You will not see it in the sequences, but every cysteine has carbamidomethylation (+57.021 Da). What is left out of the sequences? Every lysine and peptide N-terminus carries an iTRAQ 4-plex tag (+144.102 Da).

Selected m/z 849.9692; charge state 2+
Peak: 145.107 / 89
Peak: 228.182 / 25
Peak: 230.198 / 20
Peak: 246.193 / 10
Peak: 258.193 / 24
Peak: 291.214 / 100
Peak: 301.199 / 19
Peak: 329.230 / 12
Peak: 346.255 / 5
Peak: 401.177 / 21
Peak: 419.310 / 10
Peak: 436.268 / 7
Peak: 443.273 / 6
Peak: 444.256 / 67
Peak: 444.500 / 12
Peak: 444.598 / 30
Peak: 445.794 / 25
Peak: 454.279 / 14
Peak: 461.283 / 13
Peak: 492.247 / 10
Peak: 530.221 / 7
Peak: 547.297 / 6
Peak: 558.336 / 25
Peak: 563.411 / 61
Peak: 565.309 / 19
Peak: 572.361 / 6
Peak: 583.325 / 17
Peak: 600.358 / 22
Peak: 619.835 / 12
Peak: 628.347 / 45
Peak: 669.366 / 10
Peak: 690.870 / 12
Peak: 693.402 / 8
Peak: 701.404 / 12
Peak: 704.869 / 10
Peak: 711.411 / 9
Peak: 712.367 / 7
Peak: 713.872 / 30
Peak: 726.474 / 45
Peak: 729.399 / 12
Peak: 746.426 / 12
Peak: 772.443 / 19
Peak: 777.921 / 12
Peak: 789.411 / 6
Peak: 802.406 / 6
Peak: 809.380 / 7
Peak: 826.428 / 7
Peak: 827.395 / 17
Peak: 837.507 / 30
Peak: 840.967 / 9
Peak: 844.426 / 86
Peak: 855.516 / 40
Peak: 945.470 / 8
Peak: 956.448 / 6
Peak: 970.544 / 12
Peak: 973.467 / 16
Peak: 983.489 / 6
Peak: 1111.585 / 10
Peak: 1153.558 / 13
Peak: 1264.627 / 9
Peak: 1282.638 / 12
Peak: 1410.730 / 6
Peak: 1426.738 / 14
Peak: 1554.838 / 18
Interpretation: IADREDEYKK (99%)
Modified residues: only the fixed ones | Monoisotopic mass: 1697.9314 Da | Precursor error: -4.4 ppm | Share of listed intensity explained: 65% | Bond coverage: 9 of 9 | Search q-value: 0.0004 | Source protein: Splicing factor 3B subunit 1 (SF3B1, O75533) | Location: 112-121 | Protein's organism: Homo sapiens | Neutral mass: 1697.924 Da
Peak annotations:
145.11  tag ion
230.20  a1
258.19  b1
291.21  y1
329.23  b2
401.18  internal DRE
436.27  internal YK
444.26  b3
530.22  internal REDE
547.30  internal EYK-18
563.41  y2
565.31  internal EYK
572.36  a4
600.36  b4
619.84  y7-17(2+)
628.35  y7(2+)
701.40  a5
704.87  b9(2+)
712.37  b5-17
726.47  y3
729.40  b5
827.40  b6-17
837.51  y4-18
840.97  precursor-18(2+)
844.43  b6
855.52  y4
945.47  a7
956.45  b7-17
970.54  y5
973.47  b7

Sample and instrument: Derived from Homo sapiens. Sample details: strain: HCT116; material: cells; health: colorectal cancer; itraq mix: metastatic clone (116, 117) vs non-metastatic parent clone (114, 115). Peptides were produced with trypsin as the protease. The mass spectrometer used for acquisition was LTQ Orbitrap Velos.